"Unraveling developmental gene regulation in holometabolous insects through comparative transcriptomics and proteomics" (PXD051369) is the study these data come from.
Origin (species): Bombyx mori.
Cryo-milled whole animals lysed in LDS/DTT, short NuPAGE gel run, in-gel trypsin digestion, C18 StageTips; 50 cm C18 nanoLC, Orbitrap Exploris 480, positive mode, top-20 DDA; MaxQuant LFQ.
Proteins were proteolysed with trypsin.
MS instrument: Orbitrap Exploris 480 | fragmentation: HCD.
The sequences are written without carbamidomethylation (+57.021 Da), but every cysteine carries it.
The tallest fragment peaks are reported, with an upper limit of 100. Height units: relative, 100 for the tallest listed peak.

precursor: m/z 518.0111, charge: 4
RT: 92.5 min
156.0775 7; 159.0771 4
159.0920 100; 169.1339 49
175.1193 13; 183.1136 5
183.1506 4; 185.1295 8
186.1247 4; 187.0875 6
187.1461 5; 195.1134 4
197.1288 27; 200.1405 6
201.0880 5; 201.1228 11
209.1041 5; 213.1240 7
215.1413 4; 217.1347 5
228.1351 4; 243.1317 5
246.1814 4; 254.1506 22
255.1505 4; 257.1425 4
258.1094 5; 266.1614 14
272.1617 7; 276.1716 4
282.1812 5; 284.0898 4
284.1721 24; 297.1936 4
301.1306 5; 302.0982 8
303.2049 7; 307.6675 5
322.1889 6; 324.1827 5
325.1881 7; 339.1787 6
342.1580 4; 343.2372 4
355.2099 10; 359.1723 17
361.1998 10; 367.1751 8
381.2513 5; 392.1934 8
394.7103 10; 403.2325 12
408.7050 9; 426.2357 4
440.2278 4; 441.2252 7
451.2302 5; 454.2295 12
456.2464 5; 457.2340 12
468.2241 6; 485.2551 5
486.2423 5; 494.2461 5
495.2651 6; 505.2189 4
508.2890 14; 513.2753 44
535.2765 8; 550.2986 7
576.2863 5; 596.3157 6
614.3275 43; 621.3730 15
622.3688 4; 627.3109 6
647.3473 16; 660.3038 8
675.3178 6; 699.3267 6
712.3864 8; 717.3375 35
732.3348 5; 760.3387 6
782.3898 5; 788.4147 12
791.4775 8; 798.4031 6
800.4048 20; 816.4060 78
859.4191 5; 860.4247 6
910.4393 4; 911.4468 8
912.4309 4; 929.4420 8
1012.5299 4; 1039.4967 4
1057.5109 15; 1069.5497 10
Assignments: 284.17 y2 +HK, 355.21 y3 +A, 513.28 y5 +GT, 257.14 y5++, 614.33 y6 +T, 307.67 y6++, 800.40 y7 +W, 929.44 y8 +E, 1057.51 y10 +GA, 627.31 y12++ +PV, 213.12 b2 +[Acetyl]-VA, 717.34 b6, 359.17 b6++, 816.41 b7 +V, 408.71 b7++, 457.23 b8++ +P, 1012.53 b9 +V, 1069.55 b10 +G, 535.28 b10++, 266.16 y2-H2O, 495.27 y5-H2O, 596.32 y6-H2O, 782.39 y7-H2O, 392.19 y7-NH3++, 911.45 y8-H2O, 912.43 y8-NH3, 1039.50 y10-H2O, 195.11 b2-H2O, 699.33 b6-H2O, 798.40 b7-H2O, 185.13 a2, 788.41 a7, 159.08 int(TG), 169.13 int(VP-CO), 197.13 int(VP), 201.09 int(AE), 209.10 int(AH), 228.14 int(VGA), 254.15 int(GVP), 258.11 int(GAE), 301.13 int(YH), 325.19 int(PVGA), 342.16 int(HFG), 367.18 int(GTAH), 441.23 int(HFGV), 454.23 int(PVGAE), 505.22 int(YHFG), 159.09 W immonium
Call: [Acetyl]-VAYHFGVPVGAEWTGTAHK
Estimated confidence: 75%